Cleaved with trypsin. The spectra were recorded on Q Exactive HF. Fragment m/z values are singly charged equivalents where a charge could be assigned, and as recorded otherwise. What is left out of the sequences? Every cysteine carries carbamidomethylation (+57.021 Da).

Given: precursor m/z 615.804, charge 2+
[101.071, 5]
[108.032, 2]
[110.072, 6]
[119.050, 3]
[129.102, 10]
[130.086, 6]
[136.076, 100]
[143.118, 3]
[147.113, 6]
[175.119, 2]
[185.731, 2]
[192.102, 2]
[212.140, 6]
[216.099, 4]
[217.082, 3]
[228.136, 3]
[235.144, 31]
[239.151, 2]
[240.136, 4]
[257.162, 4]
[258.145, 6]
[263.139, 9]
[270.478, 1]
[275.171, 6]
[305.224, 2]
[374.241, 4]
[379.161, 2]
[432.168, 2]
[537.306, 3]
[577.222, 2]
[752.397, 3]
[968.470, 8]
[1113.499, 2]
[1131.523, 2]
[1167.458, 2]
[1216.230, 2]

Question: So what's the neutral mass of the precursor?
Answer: The calculation (m/z − 1.00728) × 2 returns 1229.593 Da.

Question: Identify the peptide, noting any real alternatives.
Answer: VYTDSQYVQK - 0.99

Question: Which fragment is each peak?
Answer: 101.07 = immonium Q; 129.10 = y1-18; 130.09 = y1-17; 136.08 = immonium Y; 147.11 = y1; 216.10 = internal SQ; 217.08 = internal TD; 228.14 = internal VQ; 235.14 = a2; 257.16 = y2-18; 258.15 = y2-17; 263.14 = b2; 275.17 = y2; 374.24 = y3; 379.16 = internal SQY; 537.31 = y4; 752.40 = y6; 968.47 = y8; 1131.52 = y9